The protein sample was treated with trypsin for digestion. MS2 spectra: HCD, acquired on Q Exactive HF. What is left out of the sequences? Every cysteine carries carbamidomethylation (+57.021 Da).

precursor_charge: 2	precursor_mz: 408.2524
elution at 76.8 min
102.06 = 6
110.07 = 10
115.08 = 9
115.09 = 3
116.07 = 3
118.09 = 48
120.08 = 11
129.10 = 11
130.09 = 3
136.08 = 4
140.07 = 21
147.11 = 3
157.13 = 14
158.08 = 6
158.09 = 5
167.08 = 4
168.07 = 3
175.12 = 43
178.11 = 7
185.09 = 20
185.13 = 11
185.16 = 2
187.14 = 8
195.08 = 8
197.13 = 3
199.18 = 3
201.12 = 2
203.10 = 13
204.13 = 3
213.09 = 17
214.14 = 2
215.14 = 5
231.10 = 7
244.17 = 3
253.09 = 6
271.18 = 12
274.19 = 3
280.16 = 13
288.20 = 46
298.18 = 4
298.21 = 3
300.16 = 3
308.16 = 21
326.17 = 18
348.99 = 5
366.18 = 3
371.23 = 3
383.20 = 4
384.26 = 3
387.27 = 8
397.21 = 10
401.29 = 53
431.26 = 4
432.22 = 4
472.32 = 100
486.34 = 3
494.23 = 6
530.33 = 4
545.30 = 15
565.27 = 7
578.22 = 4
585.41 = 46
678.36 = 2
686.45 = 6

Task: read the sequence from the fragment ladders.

The precursor ion at m/z 408.2524 carries charge 2+, so its neutral mass is 814.490 Da.

y ions, from the C-terminus, starting at water plus a proton (19.018):
y1 175.12: +156.10 = R
y2 288.20: +113.08 = L/I
y3 401.29: +113.09 = L/I
y4 472.32: +71.03 = A
y5 585.41: +113.09 = L/I
y6 686.45: +101.04 = T
Difference between MH+ and the last y ion: 129.05 = E

Assigned peptide ETLAILR, theoretical mass 814.491 Da. Caveat: nothing in these steps tells L from I.

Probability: 0.98
Assigned peaks: 175.12: y1, 288.20: y2, 401.29: y3, 472.32: y4, 585.41: y5, 686.45: y6, 231.10: b2, 158.09: y1-NH3, 271.18: y2-NH3, 384.26: y3-NH3, 213.09: b2-H2O, 326.17: b3-H2O, 397.21: b4-H2O, 102.06: a1, 203.10: a2, 157.13: int LA-CO, 185.13: int LA, 187.14: int TL-CO, 197.13: int TL-H2O, 215.14: int TL, 298.21: int LAI